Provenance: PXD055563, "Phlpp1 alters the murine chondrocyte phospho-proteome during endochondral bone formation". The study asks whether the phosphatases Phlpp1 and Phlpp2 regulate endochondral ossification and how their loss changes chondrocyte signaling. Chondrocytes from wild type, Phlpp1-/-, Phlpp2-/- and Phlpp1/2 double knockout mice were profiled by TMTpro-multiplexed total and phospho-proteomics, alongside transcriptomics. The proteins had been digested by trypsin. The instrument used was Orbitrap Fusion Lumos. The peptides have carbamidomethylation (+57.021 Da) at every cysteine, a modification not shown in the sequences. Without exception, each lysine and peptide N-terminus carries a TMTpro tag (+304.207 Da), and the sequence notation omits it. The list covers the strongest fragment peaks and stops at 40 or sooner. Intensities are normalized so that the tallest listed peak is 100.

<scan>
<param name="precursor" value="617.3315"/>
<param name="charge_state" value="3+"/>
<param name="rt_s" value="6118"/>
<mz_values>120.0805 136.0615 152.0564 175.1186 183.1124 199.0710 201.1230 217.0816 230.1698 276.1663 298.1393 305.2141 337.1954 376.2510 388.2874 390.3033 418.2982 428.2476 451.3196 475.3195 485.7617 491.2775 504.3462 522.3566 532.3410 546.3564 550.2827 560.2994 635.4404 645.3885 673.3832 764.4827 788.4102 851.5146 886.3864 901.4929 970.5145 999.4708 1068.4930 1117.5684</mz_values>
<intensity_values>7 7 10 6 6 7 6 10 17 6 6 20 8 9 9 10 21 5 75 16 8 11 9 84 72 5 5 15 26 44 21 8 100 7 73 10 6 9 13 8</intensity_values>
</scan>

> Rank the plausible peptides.
ADS[Phospho]LDLSELAK
P(correct): 0.99

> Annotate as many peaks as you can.
y1 +K (451.3196); y2 +A (522.3566); y3 +L (635.4404); y4 +E (764.4827); y5 +S (851.5146); b1 +A (376.2510); b2 +D (491.2775); b5 +S[Phospho]LD (886.3864); b6 +L (999.4708); y2-H2O (504.3462); b3-H3PO4 (560.2994); b4-H3PO4 (673.3832); b5-H3PO4 (788.4102); b6-H3PO4 (901.4929); b7-H2O (1068.4930); b8-H3PO4 (1117.5684); LS-H2O internal (183.1124); SE-H2O internal (199.0710); LS internal (201.1230); SE internal (217.0816); intact tag (305.2141)

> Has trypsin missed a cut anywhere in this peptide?
Zero missed sites.

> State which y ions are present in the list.
y1, y2, y3, y4 and y5.